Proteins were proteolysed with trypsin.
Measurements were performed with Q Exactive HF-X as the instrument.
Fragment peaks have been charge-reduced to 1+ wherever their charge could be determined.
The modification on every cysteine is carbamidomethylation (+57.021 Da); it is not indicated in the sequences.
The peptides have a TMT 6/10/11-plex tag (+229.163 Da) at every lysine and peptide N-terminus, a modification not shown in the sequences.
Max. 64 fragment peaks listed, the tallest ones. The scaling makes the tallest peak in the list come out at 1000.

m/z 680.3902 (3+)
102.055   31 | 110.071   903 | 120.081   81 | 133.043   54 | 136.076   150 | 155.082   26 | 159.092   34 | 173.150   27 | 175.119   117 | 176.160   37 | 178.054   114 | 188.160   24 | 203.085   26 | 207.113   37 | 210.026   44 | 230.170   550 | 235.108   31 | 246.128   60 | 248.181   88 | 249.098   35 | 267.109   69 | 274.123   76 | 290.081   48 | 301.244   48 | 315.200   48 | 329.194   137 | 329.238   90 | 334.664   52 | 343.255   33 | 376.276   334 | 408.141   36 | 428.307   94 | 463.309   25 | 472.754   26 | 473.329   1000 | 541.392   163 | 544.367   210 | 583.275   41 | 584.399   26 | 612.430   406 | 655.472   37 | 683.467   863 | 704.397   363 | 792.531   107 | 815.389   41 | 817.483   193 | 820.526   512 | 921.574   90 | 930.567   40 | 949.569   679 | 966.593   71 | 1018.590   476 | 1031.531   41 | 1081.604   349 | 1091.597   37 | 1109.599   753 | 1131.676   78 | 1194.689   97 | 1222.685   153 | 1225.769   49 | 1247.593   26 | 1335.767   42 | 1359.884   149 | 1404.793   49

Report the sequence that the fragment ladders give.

Precursor: m/z 680.3902; charge: 3+; neutral mass: 2038.149 Da.

From the C-terminus, the y series, with water plus one proton (19.018) as its origin:
y1 376.276: +357.258 = K(+229.16)
y2 473.329: +97.053 = P
y3 544.367: +71.038 = A
y4 704.397: +160.030 = C(+57.02)
y5 817.483: +113.086 = L/I
y6 930.567: +113.084 = L/I
From the final y ion to the full peptide (MH+): 1108.59 = a gap that this step does not resolve

b ions: N-terminus first, starting mass one proton (1.007):
b1 329.238: +328.231 = V with the terminal +229.16
b2 428.307: +99.069 = V
b3 541.392: +113.085 = L/I
b4 612.430: +71.038 = A
b5 683.467: +71.037 = A
b6 820.526: +137.059 = H
b7 949.569: +129.043 = E
b8 1109.599: +160.030 = C(+57.02)
b9 1222.685: +113.086 = L/I
b10 1335.767: +113.082 = L/I

The matched sequence, VVLAAHECLLCAPK, has a theoretical mass of 2038.147 Da. Note that the steps do not separate L from I.

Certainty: secure
Ions assigned: imm. E 102.055 | imm. H 110.071 | imm. C(cam) 133.043 | intact tag 230.170 | internal CL-CO 246.128 | internal HE-H2O 249.098 | internal HE 267.109 | internal CL 274.123 | internal EC 290.081 | a1 301.244 | b1 329.238 | y1 376.276 | b2 428.307 | y2 473.329 | b3 541.392 | y3 544.367 | b4 612.430 | a5 655.472 | b5 683.467 | y4 704.397 | a6 792.531 | y5 817.483 | b6 820.526 | a7 921.574 | y6 930.567 | b7 949.569 | a8 1081.604 | b8-H2O 1091.597 | b8 1109.599 | a9 1194.689 | b9 1222.685 | b10 1335.767